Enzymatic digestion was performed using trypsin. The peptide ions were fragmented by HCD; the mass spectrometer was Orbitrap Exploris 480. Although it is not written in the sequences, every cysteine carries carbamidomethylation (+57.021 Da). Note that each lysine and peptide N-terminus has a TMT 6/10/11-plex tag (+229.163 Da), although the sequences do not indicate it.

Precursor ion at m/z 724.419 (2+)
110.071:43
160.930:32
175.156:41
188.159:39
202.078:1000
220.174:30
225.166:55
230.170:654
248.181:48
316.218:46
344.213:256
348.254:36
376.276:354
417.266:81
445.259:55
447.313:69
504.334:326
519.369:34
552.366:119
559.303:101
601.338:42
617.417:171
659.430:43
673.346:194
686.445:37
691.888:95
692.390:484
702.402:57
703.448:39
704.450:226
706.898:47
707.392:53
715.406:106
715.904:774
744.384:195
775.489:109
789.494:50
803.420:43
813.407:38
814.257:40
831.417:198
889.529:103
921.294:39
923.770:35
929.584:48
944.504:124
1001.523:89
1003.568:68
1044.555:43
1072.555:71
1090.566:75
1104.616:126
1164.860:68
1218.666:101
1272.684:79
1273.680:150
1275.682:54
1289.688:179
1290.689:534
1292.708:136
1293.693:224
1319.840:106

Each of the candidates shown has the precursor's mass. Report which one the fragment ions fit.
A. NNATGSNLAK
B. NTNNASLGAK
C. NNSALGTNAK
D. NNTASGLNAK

The answer is B, NTNNASLGAK.

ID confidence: confident
Assignments:
parent-NH3 2+ 715.904
whole tag 230.170
y1 376.276
y3 504.334
b1 344.213
y5 704.450
b6 831.417
b5 744.384
b4 673.346
y4 617.417
y9 1104.616
b7 944.504
y6 775.489
parent-H2O 2+ 715.406
y7 889.529
b3 559.303
b8 1001.523
a2 417.266
b9 1072.555
y2 447.313
y8 1003.568
b2 445.259
a1 316.218
a6 803.420
b6-H2O 813.407
y5-H2O 686.445